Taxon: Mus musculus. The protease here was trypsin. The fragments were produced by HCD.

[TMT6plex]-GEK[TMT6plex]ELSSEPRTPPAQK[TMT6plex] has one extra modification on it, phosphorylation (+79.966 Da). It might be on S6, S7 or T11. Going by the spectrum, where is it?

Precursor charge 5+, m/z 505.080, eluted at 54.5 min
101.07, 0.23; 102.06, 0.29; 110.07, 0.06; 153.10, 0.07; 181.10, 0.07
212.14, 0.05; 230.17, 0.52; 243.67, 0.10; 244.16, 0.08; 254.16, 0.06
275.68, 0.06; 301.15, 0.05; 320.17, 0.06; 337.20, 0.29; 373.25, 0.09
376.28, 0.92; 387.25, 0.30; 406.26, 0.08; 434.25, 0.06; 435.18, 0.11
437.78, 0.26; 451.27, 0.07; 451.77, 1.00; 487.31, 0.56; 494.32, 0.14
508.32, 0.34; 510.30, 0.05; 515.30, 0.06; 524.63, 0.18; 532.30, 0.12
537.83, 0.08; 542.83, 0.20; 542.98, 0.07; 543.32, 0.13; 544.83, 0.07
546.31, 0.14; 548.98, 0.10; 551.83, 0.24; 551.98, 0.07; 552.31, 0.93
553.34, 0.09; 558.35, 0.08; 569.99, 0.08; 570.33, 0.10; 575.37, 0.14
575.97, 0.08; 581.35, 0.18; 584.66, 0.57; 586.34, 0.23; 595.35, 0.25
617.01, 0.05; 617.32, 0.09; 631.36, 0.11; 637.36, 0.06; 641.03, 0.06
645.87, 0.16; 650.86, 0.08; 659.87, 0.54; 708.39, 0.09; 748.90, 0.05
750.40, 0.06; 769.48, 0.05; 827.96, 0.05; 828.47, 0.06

Fits T11, not S7: b10^3+ at 524.63, b7^2+ at 595.35 and b8^2+ at 659.87. T11 accounts for b6^2+ at 551.83, b7^2+ at 595.35 and b8^2+ at 659.87, which S6 cannot do. T11 is the modified position, so the peptide reads [TMT6plex]-GEK[TMT6plex]ELSSEPRT[Phospho]PPAQK[TMT6plex].

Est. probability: 0.90
Other contenders: [TMT6plex]-GEK[TMT6plex]ELSS[Phospho]EPRTPPAQK[TMT6plex], 0.05
Fragment annotation (top candidate): 101.07 Imm-Q, 102.06 Imm-E, 230.17 whole tag, 244.16 y2-17^2+, 254.16 internal-PR, 376.28 y1, 387.25 b3^2+, 435.18 internal-PRT[Phospho], 451.77 b4^2+, 487.31 y2-17, 508.32 b5^2+, 524.63 b10^3+, 542.83 b6-18^2+, 543.32 b6-17^2+, 551.83 b6^2+, 553.34 y8-98^2+, 558.35 y3-17, 575.37 y3, 586.34 b7-18^2+, 595.35 b7^2+, 617.32 b12^3+, 650.86 b8-18^2+, 659.87 b8^2+, 708.39 b9^2+, 769.48 y5, 827.96 b11-98^2+, 828.47 b11-98^2+ M+1